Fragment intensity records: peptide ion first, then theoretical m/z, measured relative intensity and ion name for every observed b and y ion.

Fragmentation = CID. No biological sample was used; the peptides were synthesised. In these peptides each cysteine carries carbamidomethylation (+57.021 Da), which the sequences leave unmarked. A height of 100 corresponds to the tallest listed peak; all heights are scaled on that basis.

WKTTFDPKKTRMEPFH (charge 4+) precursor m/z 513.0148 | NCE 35
[
152.076	1 y2++
156.077	1 y1+
158.094	1 b2++
259.142	1 b4++
265.124	1 y4++
272.799	1 y6+++
303.145	1 y2+
306.481	1 y7+++
315.182	1 b2+
330.644	1 y5++
335.512	1 b8+++
349.180	1 y8+++
378.210	1 b9+++
390.190	1 b6++
391.878	1 y9+++
400.198	1 y3+
416.229	1 b3+
424.229	100 y10+++
459.219	1 y7++
463.926	1 b11+++
507.606	1 b12+++
517.277	1 b4+
523.266	3 y8++
529.241	1 y4+
545.277	1 y13+++
550.620	1 b13+++
566.811	1 b9++
582.971	1 b14+++
587.313	1 y9++
617.335	1 b10++
621.658	1 y15+++
631.994	1 b15+++
635.840	2 y10++
660.281	1 y5+
664.345	1 b5+
693.353	1 y11++
695.385	1 b11++
766.888	1 y12++
779.372	14 b6+
816.382	1 y6+
817.411	1 y13++
867.935	1 y14++
876.425	1 b7+
1045.525	1 y8+
]

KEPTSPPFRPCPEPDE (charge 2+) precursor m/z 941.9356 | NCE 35
[
263.087	1 y2+
355.198	1 b3+
360.140	18 y3+
456.245	4 b4+
489.183	1 y4+
500.214	1 y8++
520.780	1 b9++
543.277	13 b5+
569.306	1 b10++
573.748	1 y9++
586.235	10 y5+
622.274	2 y10++
640.330	2 b6+
649.322	1 b11++
670.801	32 y11++
714.317	10 y12++
737.383	1 b7+
746.266	1 y6+
762.369	32 b13++
764.840	1 y13++
810.896	2 b14++
813.367	100 y14++
843.319	14 y7+
868.409	93 b15++
877.888	13 y15++
884.451	4 b8+
999.420	10 y8+
1040.552	13 b9+
1137.605	1 b10+
1146.488	4 y9+
1243.541	15 y10+
1297.636	1 b11+
1340.594	85 y11+
1394.688	1 b12+
1427.626	18 y12+
1523.731	9 b13+
1528.674	3 y13+
1625.726	29 y14+
1735.811	1 b15+
1754.769	2 y15+
]

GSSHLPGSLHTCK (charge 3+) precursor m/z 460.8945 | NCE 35
[
145.061	2 b2+
147.113	5 y1+
154.075	1 y2++
185.079	4 b4++
232.093	1 b3+
273.129	31 y4++
290.148	3 b6++
307.143	7 y2+
318.659	1 b7++
329.671	14 y5++
362.175	7 b8++
369.152	14 b4+
373.187	9 y6++
401.697	11 y7++
408.191	38 y3+
418.717	9 b9++
450.224	100 y8++
482.236	28 b5+
487.246	15 b10++
506.766	54 y9++
537.770	8 b11++
545.250	35 y4+
575.295	32 y10++
579.289	5 b6+
617.785	12 b12++
636.310	5 b7+
658.334	5 y5+
662.327	5 y12++
723.342	10 b8+
745.366	2 y6+
802.388	3 y7+
836.426	9 b9+
899.440	13 y8+
973.485	1 b10+
1012.524	1 y9+
]

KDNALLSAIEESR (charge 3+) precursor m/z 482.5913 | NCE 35
[
175.119	4 y1+
196.100	1 y3++
215.108	1 b4++
244.129	1 b2+
260.622	4 y4++
262.151	12 y2+
271.650	1 b5++
317.164	28 y5++
328.192	8 b6++
352.682	7 y6++
358.172	1 b3+
371.708	7 b7++
391.194	34 y3+
396.198	16 y7++
407.227	19 b8++
429.209	4 b4+
452.740	5 y8++
463.769	100 b9++
509.282	1 y9++
520.236	99 y4+
528.290	23 b10++
542.293	15 b5+
544.801	1 y10++
592.812	15 b11++
633.320	52 y5+
636.328	8 b12++
655.377	18 b6+
659.336	1 y12++
704.357	8 y6+
742.409	8 b7+
791.389	9 y7+
813.446	35 b8+
904.473	1 y8+
926.531	4 b9+
1055.573	1 b10+
1184.616	1 b11+
]

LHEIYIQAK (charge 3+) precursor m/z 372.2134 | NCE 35
[
109.579	1 y2++
126.079	1 b2++
147.113	1 y1+
173.608	2 y3++
190.600	1 b3++
218.150	7 y2+
230.150	22 y4++
247.142	1 b4++
251.150	3 b2+
311.682	18 y5++
328.674	26 b5++
346.208	59 y3+
380.193	3 b3+
385.216	15 b6++
432.745	1 y7++
449.245	4 b7++
459.293	100 y4+
484.764	1 b8++
493.277	50 b4+
501.274	3 y8++
622.356	12 y5+
656.340	48 b5+
735.440	1 y6+
769.424	2 b6+
897.483	1 b7+
]

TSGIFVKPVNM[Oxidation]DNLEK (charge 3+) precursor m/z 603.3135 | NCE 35
[
189.087	3 b2+
195.123	1 y3++
246.108	3 b3+
252.145	1 y4++
276.155	1 y2+
359.193	9 b4+
367.216	1 b7++
383.176	1 y6++
389.239	1 y3+
440.197	1 y7++
465.276	1 b9++
503.282	1 y4+
506.261	3 b5+
538.258	2 y9++
595.816	1 b11++
602.306	1 y10++
618.309	1 y5+
651.840	19 y11++
725.374	100 y12++
733.424	1 b7+
765.345	1 y6+
781.916	8 y13++
810.427	54 y14++
830.477	1 b8+
831.414	1 b15++
879.388	1 y7+
929.545	1 b9+
978.456	1 y8+
1043.588	1 b10+
1075.509	2 y9+
1203.604	1 y10+
1305.651	1 b12+
]

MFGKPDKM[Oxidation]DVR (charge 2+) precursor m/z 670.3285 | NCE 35
[
274.187	85 y2+
279.116	3 b2+
281.146	1 b5++
336.138	7 b3+
338.660	1 b6++
389.214	1 y3+
390.189	1 y6++
402.707	1 b7++
438.716	3 y7++
464.233	7 b4+
476.225	1 b8++
502.763	4 y8++
531.274	13 y9++
536.250	2 y4+
561.285	2 b5+
583.273	2 b10++
604.808	5 y10++
664.345	11 y5+
676.312	5 b6+
779.372	2 y6+
804.407	2 b7+
876.424	85 y7+
951.443	1 b8+
1004.519	1 y8+
1061.541	5 y9+
1066.470	100 b9+
1165.538	4 b10+
1208.609	1 y10+
]

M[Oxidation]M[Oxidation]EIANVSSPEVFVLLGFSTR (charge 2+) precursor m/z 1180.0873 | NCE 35
[
363.199	6 y3+
424.121	4 b3+
510.267	6 y4+
537.205	12 b4+
567.289	35 y5+
608.242	8 b5+
634.356	1 y11++
680.373	28 y6+
682.882	1 y12++
722.285	7 b6+
726.398	1 y13++
793.457	36 y7+
819.448	1 y15++
821.353	33 b7+
876.470	1 y16++
892.525	19 y8+
908.385	8 b8+
968.531	1 y18++
995.417	12 b9+
1039.594	31 y9+
1092.470	2 b10+
1106.570	4 y20++
1138.662	21 y10+
1221.513	3 b11+
1267.704	3 y11+
1320.581	12 b12+
1364.757	72 y12+
1451.789	45 y13+
1467.649	8 b13+
1538.821	100 y14+
1566.718	13 b14+
1637.890	17 y15+
1679.802	7 b15+
1751.933	20 y16+
1792.886	31 b16+
1822.970	21 y17+
1849.907	2 b17+
1936.054	5 y18+
1996.976	6 b18+
]

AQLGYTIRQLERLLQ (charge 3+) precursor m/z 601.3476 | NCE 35
[
200.103	6 b2+
260.160	1 y2+
313.187	3 b3+
329.698	1 y5++
370.208	1 b4+
373.245	1 y3+
386.240	1 y6++
450.269	1 y7++
452.256	1 b8++
516.285	1 b9++
528.320	1 y8++
529.346	1 y4+
533.272	1 b5+
572.827	3 b10++
584.862	1 y9++
634.320	1 b6+
635.385	5 y10++
637.349	1 b11++
658.388	2 y5+
715.399	1 b12++
716.917	6 y11++
745.428	47 y12++
771.472	1 y6+
771.941	1 b13++
801.970	100 y13++
828.483	10 b14++
865.999	1 y14++
899.531	1 y7+
903.505	1 b8+
1031.563	1 b9+
1055.632	1 y8+
1144.647	1 b10+
]